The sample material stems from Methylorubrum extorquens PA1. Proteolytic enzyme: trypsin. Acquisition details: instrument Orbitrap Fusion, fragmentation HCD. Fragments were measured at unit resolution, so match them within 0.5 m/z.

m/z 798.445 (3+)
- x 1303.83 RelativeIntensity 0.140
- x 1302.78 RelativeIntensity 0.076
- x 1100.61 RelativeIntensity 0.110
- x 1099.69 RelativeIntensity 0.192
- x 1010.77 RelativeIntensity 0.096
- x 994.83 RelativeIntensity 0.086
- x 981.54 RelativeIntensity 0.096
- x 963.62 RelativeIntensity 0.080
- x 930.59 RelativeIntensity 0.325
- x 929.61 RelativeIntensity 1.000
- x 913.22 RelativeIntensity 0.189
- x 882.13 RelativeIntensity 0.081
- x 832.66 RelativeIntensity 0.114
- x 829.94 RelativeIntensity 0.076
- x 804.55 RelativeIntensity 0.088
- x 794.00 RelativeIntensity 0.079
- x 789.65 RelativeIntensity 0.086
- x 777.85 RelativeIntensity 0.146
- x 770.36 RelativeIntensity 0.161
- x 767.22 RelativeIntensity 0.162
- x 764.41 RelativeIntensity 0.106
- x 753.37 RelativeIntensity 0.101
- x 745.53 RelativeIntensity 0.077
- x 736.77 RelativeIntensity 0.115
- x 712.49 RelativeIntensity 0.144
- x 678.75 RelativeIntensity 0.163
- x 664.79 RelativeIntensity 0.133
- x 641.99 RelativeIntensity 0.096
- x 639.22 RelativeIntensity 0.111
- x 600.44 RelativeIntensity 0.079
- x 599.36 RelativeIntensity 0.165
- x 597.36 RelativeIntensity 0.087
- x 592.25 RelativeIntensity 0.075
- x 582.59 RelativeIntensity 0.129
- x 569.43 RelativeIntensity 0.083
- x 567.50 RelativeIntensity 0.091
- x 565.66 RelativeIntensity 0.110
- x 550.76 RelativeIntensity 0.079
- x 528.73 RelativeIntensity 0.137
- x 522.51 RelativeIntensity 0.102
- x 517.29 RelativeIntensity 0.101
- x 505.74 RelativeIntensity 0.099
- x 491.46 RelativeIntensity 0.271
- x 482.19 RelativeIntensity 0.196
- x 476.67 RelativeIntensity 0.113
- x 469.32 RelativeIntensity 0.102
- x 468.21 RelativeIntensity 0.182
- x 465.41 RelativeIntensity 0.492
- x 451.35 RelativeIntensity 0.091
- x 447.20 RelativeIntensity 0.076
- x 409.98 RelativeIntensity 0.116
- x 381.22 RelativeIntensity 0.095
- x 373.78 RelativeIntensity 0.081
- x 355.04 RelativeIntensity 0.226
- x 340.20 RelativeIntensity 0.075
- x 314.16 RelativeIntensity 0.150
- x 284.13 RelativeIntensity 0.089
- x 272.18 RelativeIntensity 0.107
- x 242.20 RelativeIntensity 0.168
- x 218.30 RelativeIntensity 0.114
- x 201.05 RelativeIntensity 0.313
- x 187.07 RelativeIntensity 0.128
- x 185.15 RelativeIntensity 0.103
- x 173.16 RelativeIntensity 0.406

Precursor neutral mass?
By the relation M = (m/z − 1.00728) × 3, M is 2392.313 Da.

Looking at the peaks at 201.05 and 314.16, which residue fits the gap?
They sit 113.11 apart, and that matches leucine or isoleucine (L/I) (residue mass 113.08).

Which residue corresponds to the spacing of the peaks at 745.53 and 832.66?
The spacing comes out at 87.13. That corresponds to serine (S), residue mass 87.03.

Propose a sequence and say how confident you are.
TVIDGIPADVVTLGIPSDIDAIAK, very strong

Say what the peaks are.
173.16  a2
201.05  b2
218.30  y2
314.16  b3
465.41  y9(2+)
468.21  b5-H2O
517.29  y5
550.76  y11(2+)
599.36  b6
600.44  b6 M+1
745.53  y7
767.22  b8
832.66  y8
929.61  y9
930.59  y9 M+1
963.62  b10-H2O
981.54  b10
1099.69  y11
1100.61  y11 M+1

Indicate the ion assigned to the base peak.
The peak at m/z 929.61 belongs to y9, i.e. the last 9 residues (PSDIDAIAK), charge 1+.

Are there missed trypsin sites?
No missed cleavages.

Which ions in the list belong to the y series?
y2, y5, y7, y8, y9 and y11.